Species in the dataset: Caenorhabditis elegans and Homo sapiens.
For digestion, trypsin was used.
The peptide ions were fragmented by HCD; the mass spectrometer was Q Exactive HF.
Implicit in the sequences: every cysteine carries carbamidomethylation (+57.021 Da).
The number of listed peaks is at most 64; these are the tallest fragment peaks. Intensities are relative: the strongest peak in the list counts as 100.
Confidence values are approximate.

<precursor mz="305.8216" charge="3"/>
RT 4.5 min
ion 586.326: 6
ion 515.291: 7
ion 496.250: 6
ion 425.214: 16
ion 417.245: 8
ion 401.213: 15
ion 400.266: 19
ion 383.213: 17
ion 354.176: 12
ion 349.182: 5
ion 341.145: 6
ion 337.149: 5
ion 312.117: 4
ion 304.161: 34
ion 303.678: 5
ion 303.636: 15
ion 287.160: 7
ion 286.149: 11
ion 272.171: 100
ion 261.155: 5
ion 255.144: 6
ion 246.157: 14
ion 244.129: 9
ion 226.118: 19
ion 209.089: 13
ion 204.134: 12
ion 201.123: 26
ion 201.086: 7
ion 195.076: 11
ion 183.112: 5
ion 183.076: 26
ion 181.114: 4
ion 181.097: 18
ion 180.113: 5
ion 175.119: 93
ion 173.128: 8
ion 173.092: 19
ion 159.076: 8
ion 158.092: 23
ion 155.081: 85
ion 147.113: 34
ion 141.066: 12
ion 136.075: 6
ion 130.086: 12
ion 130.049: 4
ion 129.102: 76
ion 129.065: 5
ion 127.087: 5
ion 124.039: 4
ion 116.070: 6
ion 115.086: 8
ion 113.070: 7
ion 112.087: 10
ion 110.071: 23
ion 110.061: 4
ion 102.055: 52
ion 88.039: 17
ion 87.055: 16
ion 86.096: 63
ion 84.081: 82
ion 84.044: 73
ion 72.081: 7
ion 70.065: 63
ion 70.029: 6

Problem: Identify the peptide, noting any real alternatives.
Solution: EAEADKPR
Conf.: 99%
Runners-up: -

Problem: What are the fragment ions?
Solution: y2 at 272.171 | y1 at 175.119 | Imm-K-NH3 at 84.081 | Imm-E-H2O at 84.044 | Imm-P at 70.065 | a1 at 102.055 | b2-H2O at 183.076 | y1-NH3 at 158.092 | y3 at 400.266 | a2 at 173.092 | Imm-D at 88.039 | Imm-R-NH3 at 112.087 | y4 at 515.291 | b2 at 201.086 | y2-NH3 at 255.144 | y5 at 586.326 | y6-H2O++ at 349.182 | b3-H2O at 312.117

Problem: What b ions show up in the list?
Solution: b2.

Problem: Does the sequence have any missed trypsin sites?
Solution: Count: 0.

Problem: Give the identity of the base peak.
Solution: That peak, m/z 272.171, is y2: the last 2 residues (PR), charge 1+.

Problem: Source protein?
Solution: Ribosome biogenesis protein NOP53 (NOP53, Q9NZM5, Homo sapiens), residues 397 to 404.